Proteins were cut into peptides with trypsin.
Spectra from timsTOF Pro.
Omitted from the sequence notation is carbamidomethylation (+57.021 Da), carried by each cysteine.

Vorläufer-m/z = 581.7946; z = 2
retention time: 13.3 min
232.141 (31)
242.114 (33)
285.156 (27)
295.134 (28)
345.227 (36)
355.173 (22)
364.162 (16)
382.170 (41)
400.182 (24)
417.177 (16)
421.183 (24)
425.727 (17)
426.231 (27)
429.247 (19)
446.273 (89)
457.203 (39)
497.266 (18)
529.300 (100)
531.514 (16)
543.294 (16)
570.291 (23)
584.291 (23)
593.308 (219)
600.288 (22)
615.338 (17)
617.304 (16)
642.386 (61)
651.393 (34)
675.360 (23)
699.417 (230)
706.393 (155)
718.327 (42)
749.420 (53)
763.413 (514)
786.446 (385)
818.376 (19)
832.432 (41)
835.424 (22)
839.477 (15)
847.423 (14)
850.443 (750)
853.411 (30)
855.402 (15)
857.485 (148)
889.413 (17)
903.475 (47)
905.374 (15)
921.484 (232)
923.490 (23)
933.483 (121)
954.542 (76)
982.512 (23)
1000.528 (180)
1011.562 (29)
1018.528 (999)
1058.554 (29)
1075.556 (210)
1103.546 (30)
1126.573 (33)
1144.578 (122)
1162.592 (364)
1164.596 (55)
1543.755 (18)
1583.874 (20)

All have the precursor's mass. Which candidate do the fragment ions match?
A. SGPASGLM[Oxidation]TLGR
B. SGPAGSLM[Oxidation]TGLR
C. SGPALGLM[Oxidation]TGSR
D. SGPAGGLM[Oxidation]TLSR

A, i.e. SGPASGLM[Oxidation]TLGR.

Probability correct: 99%
Explained peaks: y2 = 232.14, b3 = 242.11, y3 = 345.23, b5-H2O = 382.17, b5 = 400.18, y8++ = 425.73, y4-NH3 = 429.25, y4 = 446.27, b6 = 457.20, b7 = 570.29, y5 = 593.31, y7-CH4SO = 699.42, y6 = 706.39, y7 = 763.41, y8-CH4SO = 786.45, b9 = 818.38, y8-H2O = 832.43, y8 = 850.44, y9-CH4SO = 857.49, y9-H2O = 903.48, y9 = 921.48, y10-CH4SO = 954.54, y10-H2O = 1000.53, y11-CH4SO = 1011.56, y10 = 1018.53, y11 = 1075.56, precursor = 1162.59